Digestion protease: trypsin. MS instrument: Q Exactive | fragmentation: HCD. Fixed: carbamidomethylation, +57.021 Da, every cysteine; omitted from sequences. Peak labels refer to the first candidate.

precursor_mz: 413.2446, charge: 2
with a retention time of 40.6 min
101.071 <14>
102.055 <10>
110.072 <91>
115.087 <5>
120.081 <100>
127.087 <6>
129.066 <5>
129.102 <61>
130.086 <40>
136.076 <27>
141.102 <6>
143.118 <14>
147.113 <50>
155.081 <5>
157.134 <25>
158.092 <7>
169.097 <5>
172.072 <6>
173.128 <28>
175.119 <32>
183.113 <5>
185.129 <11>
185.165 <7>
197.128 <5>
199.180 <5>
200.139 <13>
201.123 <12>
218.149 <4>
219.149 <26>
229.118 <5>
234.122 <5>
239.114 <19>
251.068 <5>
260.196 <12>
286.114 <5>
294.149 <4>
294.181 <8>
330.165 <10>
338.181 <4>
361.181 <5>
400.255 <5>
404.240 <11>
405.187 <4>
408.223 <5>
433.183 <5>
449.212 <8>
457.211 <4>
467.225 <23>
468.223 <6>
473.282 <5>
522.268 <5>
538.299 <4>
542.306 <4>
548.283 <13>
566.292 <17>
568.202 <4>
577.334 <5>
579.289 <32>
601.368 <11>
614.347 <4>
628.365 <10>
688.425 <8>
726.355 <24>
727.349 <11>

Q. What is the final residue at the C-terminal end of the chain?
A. K (lysine).

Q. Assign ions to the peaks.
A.
- y(1) +K, 147.113
- y(2) +L, 260.196
- y(6), 688.425
- b(2) +HT, 239.114
- b(3) +V, 338.181
- b(4) +E, 467.225
- b(5) +V, 566.292
- y(1)-H2O, 129.102
- y(1)-NH3, 130.086
- b(4)-H2O, 449.212
- b(5)-H2O, 548.283
- a(5), 538.299
- precursor-H2O++, 404.240
- internal TVE, 330.165
- immonium E, 102.055
- immonium H, 110.072

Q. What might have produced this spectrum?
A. HTVEVLK
Conf.: 99%
Not ruled out: none

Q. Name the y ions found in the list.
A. y1, y2 and y6.

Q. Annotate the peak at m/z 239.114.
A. m/z 239.114, ion b(2), the first 2 residues (HT), charge 1+.

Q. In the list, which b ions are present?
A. b2, b3, b4 and b5.

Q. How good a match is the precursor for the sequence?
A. Error in ppm: -1.2 (calculated m/z 413.2451).